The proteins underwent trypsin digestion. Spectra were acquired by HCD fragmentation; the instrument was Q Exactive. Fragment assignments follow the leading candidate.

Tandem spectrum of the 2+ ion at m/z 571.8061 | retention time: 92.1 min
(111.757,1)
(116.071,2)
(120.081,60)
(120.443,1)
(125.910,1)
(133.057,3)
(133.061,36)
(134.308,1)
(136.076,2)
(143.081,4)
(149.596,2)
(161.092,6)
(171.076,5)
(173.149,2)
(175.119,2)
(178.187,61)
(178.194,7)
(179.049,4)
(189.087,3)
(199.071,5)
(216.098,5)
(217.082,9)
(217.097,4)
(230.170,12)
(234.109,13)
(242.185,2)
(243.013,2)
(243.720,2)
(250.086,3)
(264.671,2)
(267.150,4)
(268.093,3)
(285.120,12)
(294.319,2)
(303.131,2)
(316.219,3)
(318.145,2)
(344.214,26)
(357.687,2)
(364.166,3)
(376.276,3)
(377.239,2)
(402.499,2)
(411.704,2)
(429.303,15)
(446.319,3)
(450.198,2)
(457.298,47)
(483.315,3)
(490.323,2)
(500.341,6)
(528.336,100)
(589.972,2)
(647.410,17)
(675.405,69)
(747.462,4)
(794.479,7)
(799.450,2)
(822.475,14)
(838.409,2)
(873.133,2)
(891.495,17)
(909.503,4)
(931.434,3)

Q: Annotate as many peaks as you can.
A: y1 +N (133.061), y2 +T (234.109), b1 +[TMT6plex]-N (344.214), b2 +I (457.298), b3 +A (528.336), b4 +F (675.405), b5 +F (822.475), b6 +S (909.503), y2-H2O (216.098), y2-NH3 (217.082), y3-H2O (303.131), y4-H2O (450.198), b6-H2O (891.495), a1 (316.219), a2 (429.303), a3 (500.341), a4 (647.410), a5 (794.479), int(ST-CO) (161.092), int(ST-H2O) (171.076), int(ST) (189.087), immonium F (120.081), tag ion (230.170)

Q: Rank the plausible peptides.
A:
* [TMT6plex]-NIAFFSTN - 0.99

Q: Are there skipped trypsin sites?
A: None.

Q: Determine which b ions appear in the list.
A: b1, b2, b3, b4, b5 and b6.

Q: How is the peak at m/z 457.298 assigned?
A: m/z 457.298 is b2: the first 2 residues (NI), charge 1+.

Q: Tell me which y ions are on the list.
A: y1 and y2.